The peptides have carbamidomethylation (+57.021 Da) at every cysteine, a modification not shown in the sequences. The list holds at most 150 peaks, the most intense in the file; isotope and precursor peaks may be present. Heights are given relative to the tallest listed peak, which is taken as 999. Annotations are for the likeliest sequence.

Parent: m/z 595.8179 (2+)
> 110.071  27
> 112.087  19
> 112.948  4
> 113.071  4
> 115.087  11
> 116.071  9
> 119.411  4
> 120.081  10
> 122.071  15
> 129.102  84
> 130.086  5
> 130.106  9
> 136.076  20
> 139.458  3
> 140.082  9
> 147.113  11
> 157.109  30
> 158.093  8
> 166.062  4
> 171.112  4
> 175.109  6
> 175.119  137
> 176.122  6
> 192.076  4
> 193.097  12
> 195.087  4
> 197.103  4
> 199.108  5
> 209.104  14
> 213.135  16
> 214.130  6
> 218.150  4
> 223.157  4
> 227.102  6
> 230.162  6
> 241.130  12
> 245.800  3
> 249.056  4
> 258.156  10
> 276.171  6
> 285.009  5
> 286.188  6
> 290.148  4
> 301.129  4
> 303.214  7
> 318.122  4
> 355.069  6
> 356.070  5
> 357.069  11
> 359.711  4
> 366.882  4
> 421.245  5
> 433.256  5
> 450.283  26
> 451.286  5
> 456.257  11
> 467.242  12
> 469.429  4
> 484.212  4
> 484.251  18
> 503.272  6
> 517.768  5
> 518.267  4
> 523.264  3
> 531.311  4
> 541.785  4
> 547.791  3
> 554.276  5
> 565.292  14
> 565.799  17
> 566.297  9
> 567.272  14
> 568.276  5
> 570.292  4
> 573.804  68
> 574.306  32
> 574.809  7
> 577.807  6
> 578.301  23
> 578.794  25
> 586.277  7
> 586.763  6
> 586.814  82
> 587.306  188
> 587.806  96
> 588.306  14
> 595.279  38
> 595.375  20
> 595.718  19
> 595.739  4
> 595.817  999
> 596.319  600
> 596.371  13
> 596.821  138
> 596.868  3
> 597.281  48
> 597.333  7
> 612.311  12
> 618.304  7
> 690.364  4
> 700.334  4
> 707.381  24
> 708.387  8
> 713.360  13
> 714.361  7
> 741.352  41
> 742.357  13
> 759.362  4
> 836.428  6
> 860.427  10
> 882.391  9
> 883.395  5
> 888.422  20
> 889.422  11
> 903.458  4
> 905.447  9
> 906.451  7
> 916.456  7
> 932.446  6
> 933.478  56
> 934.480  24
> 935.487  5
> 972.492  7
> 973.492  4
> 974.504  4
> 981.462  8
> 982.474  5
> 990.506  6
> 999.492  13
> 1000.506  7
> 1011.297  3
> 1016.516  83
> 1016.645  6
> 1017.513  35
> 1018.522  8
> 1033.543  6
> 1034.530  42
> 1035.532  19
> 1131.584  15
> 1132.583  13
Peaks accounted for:
175.119 y1 +R
303.214 y2 +K
450.283 y3 +F
707.381 y5 +QE
836.428 y6 +E
933.478 y7 +P
467.242 y7^2
1034.530 y8 +T
517.768 y8^2
258.156 b2 +RT
484.251 b4 +PE
612.311 b5 +Q
741.352 b6 +E
888.422 b7 +F
1016.516 b8 +K
157.109 y1-H2O
158.093 y1-NH3
286.188 y2-NH3
433.256 y3-NH3
690.364 y5-NH3
916.456 y7-NH3
241.130 b2-NH3
999.492 b8-NH3
230.162 a2
456.257 a4
713.360 a6
860.427 a7
586.814 prec-H2O^2
587.306 prec-NH3^2
595.817 prec^2
171.112 int. TP-CO
199.108 int. TP
227.102 int. PE
276.171 int. FK
112.087 imm(R-NH3)
120.081 imm(F)
176.122 y1 iso1
451.286 y3 iso1
518.267 y8^2 iso1
587.806 prec-NH3^2 iso1
588.306 prec-NH3^2 iso2
596.319 prec^2 iso1
596.821 prec^2 iso2
708.387 y5 iso1
714.361 a6 iso1
742.357 b6 iso1
889.422 b7 iso1
934.480 y7 iso1
935.487 y7 iso2
1017.513 b8 iso1
1018.522 b8 iso2
1035.532 y8 iso1
Ranking:
- RTPEQEFKR (prob. 99%)
Mods: none
Chemical formula: C51H83N17O16
Calculated mass: 1189.6204 Da
Error: +0.7 ppm
Bond coverage: 8 of 8
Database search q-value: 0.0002
Neutral mass: 1189.621 Da

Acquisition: Peptides were produced with trypsin as the protease. The measurements used Orbitrap Exploris 480 as the mass spectrometer and HCD for fragmentation.